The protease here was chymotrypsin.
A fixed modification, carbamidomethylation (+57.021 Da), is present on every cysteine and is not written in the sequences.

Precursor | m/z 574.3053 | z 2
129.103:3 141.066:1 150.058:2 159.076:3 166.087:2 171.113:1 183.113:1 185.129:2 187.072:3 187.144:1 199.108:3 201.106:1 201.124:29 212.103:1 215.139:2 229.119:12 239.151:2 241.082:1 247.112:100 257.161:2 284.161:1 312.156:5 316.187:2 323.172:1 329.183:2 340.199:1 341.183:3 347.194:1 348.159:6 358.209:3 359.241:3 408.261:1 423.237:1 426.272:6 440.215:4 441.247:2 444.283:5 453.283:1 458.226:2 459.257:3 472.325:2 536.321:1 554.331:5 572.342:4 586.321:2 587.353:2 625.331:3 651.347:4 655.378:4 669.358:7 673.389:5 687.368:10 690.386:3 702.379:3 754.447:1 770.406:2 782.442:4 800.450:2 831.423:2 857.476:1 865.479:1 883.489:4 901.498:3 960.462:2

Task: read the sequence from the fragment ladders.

The 2+ precursor ion, m/z 574.3053, has neutral mass 1146.596 Da.

y series from the C-terminal end, starting value H2O + H+ (19.018):
y1 150.058: +131.040 = M
y2 247.112: +97.054 = P
y3 348.159: +101.047 = T
y ion 690.386: +342.227 = a gap, not read here
Interval from the last y ion to the full peptide (MH+): 457.22 = a gap, not read here

b-ion series, N-terminus onward, starting at 1.007 (a proton):
b2 229.119: +228.112 = perhaps D + L/I, or E + V, or M + P (order unknown)
b4 458.226: +229.107 = perhaps Q + T (order unknown)
b5 586.321: +128.095 = K
b6 687.368: +101.047 = T
b7 800.450: +113.082 = L/I
b8 901.498: +101.048 = T
Taking water and the last b ion from MH+ leaves 228.09 = perhaps D + L/I, or E + V, or M + P, or N + N (order unknown)

So far the sequence reads <gap 228.112><gap 229.107>KTLTPM, with masses in place of the unread parts. Read L as L or I.

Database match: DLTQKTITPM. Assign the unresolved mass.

DL weighs 228.111, for the gap of 228.112.
TQ weighs 229.106, for the gap of 229.107.
Calculated mass 1146.595 Da; observed 1146.596 Da.

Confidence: 0.99
Peak labels:
- 150.06: y1
- 171.11: int(TP-CO)
- 187.14: int(LT-CO)
- 199.11: int(TP)
- 201.12: a2
- 215.14: int(LT)
- 229.12: b2
- 247.11: y2
- 257.16: int(QK)
- 312.16: b3-H2O
- 316.19: int(TIT)
- 340.20: int(TQK-H2O)
- 348.16: y3
- 358.21: int(TQK)
- 440.22: b4-H2O
- 444.28: int(KTIT)
- 458.23: b4
- 459.26: int(TQKT)
- 586.32: b5
- 669.36: b6-H2O
- 687.37: b6
- 690.39: y6
- 782.44: b7-H2O
- 800.45: b7
- 883.49: b8-H2O
- 901.50: b8